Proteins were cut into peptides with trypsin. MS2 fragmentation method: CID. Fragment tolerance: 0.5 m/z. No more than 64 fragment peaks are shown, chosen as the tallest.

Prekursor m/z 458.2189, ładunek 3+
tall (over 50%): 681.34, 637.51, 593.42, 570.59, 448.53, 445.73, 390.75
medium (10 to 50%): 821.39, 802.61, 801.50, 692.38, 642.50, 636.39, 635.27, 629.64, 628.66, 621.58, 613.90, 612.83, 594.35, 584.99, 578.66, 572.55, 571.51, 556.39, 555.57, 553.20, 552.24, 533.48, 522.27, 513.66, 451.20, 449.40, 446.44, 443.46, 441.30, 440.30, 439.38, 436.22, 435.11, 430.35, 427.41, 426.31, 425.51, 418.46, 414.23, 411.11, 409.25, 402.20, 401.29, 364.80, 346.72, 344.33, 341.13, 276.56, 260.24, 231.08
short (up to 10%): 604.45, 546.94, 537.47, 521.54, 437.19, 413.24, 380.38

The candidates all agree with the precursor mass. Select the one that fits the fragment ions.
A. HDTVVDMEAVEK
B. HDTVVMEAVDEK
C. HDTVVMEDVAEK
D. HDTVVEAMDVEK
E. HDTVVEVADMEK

Candidate E: HDTVVEVADMEK. Series b and y, matched ions: 6 for A, 6 for B, 8 for C, 10 for D and 13 for E.

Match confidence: confident, 99%
Peak annotations:
m/z 341.13: b6^2+
m/z 346.72: y6^2+
m/z 390.75: b7^2+
m/z 426.31: b8^2+
m/z 522.27: y4
m/z 552.24: b5
m/z 553.20: b5 M+1
m/z 593.42: y5
m/z 594.35: y5 M+1
m/z 681.34: b6
m/z 692.38: y6
m/z 821.39: y7